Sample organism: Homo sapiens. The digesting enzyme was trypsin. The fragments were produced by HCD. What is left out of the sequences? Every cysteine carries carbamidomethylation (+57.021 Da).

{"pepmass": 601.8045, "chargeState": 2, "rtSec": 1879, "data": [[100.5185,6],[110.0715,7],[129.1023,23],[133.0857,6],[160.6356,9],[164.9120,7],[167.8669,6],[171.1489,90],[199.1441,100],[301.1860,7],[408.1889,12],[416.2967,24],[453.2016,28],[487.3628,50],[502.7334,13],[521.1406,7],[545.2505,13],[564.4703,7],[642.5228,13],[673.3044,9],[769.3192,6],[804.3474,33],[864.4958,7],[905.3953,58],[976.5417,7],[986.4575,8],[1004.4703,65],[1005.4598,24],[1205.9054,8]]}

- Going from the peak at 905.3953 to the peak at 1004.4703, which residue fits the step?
  With a residue mass of 99.0684, valine (V) matches the gap of 99.0750.

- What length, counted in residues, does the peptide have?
  The peptide has 10 residues.

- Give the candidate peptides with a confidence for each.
  VVVTMQHCTK, probability 99%

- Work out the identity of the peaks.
  110.07	H immonium
129.10	y1-H2O+
171.15	a2+
199.14	b2+
408.19	y3+
453.20	y7++
502.73	y8++
545.25	y4+
673.30	y5+
804.35	y6+
905.40	y7+
986.46	y8-H2O+
1004.47	y8+